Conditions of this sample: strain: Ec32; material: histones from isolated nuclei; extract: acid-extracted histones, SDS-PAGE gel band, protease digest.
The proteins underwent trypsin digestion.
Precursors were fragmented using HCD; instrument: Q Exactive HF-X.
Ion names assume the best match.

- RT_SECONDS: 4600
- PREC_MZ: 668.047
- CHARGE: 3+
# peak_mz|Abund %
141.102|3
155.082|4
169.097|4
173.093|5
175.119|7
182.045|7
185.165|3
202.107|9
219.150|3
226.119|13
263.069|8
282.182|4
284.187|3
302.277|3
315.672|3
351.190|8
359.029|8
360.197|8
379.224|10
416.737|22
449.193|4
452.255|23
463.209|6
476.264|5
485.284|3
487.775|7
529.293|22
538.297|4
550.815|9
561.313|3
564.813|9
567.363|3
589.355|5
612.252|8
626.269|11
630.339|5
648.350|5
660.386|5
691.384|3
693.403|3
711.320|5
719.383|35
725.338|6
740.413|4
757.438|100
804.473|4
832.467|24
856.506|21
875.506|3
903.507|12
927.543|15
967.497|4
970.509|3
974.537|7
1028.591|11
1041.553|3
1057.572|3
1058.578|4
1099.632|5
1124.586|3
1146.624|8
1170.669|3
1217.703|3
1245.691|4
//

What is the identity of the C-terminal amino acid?
The residue is arginine (R).

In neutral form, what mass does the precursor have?
2001.119 Da [(m/z − 1.00728) × 3].

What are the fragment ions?
141.102 [internal PA-28], 155.082 [internal AT-18], 169.097 [internal PA], 173.093 [internal AT], 175.119 [y1], 282.182 [internal PAL], 315.672 [b6-18^2], 351.190 [b7-18^2], 360.197 [b7^2], 379.224 [y7^2], 416.737 [b8^2], 452.255 [b9^2], 476.264 [y4], 487.775 [b10^2], 529.293 [b11-18^2], 538.297 [b11^2], 561.313 [b5], 564.813 [b12-18^2], 589.355 [y5], 630.339 [b6-18], 648.350 [b6], 660.386 [y6], 691.384 [a7], 719.383 [b7], 740.413 [y7-17], 757.438 [y7], 804.473 [b17-18^2], 832.467 [b8], 856.506 [y8], 875.506 [a9], 903.507 [b9], 927.543 [y9], 974.537 [b10], 1028.591 [y10], 1057.572 [b11-18], 1058.578 [b11-18+i], 1099.632 [y11], 1146.624 [b12], 1170.669 [y12], 1217.703 [a13], 1245.691 [b13]

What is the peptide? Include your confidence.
{"RYAVASALAATAVPALVMAR": "99%"}